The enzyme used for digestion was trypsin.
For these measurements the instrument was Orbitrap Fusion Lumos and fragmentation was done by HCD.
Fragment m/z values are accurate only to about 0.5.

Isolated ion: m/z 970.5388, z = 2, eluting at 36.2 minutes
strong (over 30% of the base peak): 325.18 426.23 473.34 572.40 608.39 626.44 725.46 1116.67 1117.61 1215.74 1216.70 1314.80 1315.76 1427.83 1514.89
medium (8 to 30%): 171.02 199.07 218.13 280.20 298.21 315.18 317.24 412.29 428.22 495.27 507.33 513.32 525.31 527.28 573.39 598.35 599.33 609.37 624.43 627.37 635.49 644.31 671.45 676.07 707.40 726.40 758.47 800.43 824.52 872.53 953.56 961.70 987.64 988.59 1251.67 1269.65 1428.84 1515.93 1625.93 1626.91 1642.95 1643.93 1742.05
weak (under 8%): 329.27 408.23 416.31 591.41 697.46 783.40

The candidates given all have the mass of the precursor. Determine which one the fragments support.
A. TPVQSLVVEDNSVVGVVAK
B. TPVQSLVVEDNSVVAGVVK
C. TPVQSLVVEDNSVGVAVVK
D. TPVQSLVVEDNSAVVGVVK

Best fit: A

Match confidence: near certain, 99%
Fragment assignments:
218.13: y2
317.24: y3
416.31: y4
473.34: y5
572.40: y6
671.45: y7
758.47: y8
872.53: y9
987.64: y10
1116.67: y11
1215.74: y12
1314.80: y13
1427.83: y14
1514.89: y15
1642.95: y16
1742.05: y17
199.07: b2
298.21: b3
426.23: b4
513.32: b5
626.44: b6
725.46: b7
824.52: b8
953.56: b9
1269.65: b12
1625.93: y16-17
280.20: b3-18
408.23: b4-18
495.27: b5-18
707.40: b7-18
1251.67: b12-18
171.02: a2
598.35: a6
697.46: a7
608.39: b6-18 or y12^2+
961.70: precursor-18^2+
573.39: y6 iso1
627.37: b6 iso1
726.40: b7 iso1
988.59: y10 iso1
1117.61: y11 iso1
1216.70: y12 iso1
1315.76: y13 iso1
1428.84: y14 iso1
1515.93: y15 iso1
1626.91: y16-17 iso1
1643.93: y16 iso1